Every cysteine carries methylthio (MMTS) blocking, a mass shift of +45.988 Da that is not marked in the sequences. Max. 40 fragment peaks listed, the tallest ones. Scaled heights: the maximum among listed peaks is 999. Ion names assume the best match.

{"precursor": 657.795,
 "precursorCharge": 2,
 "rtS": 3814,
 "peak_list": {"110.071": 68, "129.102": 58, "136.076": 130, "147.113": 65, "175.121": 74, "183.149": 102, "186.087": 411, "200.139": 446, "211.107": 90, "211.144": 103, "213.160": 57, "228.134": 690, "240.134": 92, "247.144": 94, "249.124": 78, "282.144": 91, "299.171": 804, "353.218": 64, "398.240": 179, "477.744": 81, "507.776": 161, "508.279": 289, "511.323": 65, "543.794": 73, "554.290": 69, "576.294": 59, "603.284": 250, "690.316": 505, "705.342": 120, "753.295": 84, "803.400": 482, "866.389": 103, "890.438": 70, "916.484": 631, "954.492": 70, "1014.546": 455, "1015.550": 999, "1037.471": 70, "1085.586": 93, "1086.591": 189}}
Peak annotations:
ion	m/z
y1	175.121
y6	753.295
y7	866.389
Imm-Y	136.076
Peptide matches: {"EGYVLQATCER": "90%"}
Modifications: only the fixed ones
Molecular formula: C54H87N15O19S2
Calculated monoisotopic mass: 1313.5744 Da
Matched intensity: 5%
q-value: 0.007
Observed mass: 1313.575 Da
Likely interfering peptide: NLAPLVEDVQSK, charge 2, m/z 656.86; its peaks: y1 147.113, b2 228.134, b3 299.171, y6 705.342, y9 1014.546, y10 1085.586

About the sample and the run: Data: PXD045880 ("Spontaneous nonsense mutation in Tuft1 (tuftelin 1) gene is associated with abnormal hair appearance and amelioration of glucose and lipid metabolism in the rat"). This sample is of Rattus norvegicus origin. Experimental condition: strain: BXH6 recombinant inbred; material: liver; genotype: wild type. The proteins were cleaved with trypsin. Spectra from Orbitrap Exploris 480, fragmentation method HCD.